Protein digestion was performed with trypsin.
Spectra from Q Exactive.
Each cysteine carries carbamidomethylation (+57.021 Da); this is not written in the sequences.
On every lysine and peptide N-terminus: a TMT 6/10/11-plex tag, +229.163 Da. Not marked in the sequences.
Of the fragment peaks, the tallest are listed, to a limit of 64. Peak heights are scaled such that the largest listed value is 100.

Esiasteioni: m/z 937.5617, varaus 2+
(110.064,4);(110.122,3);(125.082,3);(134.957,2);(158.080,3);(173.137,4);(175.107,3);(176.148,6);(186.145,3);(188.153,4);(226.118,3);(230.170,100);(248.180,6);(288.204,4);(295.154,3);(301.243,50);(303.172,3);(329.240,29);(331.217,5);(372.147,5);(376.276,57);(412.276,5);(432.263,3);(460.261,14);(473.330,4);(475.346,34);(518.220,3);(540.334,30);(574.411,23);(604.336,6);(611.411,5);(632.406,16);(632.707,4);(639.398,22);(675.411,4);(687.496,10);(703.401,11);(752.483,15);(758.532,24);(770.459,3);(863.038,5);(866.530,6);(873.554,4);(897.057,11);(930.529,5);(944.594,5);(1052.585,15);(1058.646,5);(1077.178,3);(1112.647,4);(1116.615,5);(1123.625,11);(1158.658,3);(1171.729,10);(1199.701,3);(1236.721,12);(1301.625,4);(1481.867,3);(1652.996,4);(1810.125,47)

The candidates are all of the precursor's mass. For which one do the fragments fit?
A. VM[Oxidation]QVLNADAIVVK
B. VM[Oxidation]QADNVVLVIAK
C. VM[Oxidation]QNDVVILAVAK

Select A (VM[Oxidation]QVLNADAIVVK). Ion matches (b and y): 13 for A, 3 for B and 3 for C.

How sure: very high
Assigned peaks: y1 (376.276) | y2 (475.346) | y3 (574.411) | y4 (687.496) | y5 (758.532) | y6 (873.554) | y7 (944.594) | y8 (1058.646) | y9 (1171.729) | b1 (329.240) | b3 (604.336) | b4 (703.401) | b6 (930.529) | b2-CH4SO (412.276) | b3-CH4SO (540.334) | b4-CH4SO (639.398) | b5-CH4SO (752.483) | b6-CH4SO (866.530) | b9-CH4SO (1123.625) | b10-CH4SO (1236.721) | a1 (301.243) | a4 (675.411) | cleaved tag (230.170)